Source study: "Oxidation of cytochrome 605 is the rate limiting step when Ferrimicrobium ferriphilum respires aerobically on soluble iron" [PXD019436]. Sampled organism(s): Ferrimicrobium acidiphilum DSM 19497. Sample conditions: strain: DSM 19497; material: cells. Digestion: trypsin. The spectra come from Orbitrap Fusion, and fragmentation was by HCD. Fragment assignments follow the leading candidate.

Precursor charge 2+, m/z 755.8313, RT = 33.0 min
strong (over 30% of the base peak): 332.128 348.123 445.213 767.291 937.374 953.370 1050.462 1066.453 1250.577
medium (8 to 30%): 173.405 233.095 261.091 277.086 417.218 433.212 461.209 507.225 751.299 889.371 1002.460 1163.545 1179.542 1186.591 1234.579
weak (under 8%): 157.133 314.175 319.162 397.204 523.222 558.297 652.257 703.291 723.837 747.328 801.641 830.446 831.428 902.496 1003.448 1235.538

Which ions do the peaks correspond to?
{"319.16": "y3 +GDK", "523.22": "y5 +GM(+15.99)", "652.26": "y6 +E", "767.29": "y7 +D", "953.37": "y8 +W", "1066.45": "y9 +I", "1179.54": "y10 +I", "1250.58": "y11 +A", "261.09": "b2 +ME", "332.13": "b3 +A", "445.21": "b4 +I", "558.30": "b5 +I", "703.29": "y7-CH4SO", "889.37": "y8-CH4SO", "1002.46": "y9-CH4SO", "233.10": "a2", "417.22": "a4", "723.84": "parent-CH4SO^2", "314.18": "int. EAI"}

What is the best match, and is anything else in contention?
MEAIIWDEGM(+15.99)GDK
Estimated confidence: high
Other contenders: nothing close

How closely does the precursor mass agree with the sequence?
The expected m/z is 755.8313, making the error +0.1 ppm.

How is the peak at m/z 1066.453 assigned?
m/z 1066.453 is assigned as y9, that is, the last 9 residues (IWDEGMGDK), charge 1+.

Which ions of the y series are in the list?
y3, y5, y6, y7, y8, y9, y10 and y11.

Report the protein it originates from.
Elongation factor G (fusA2, A0A0D8FXL9), residues 183 to 195.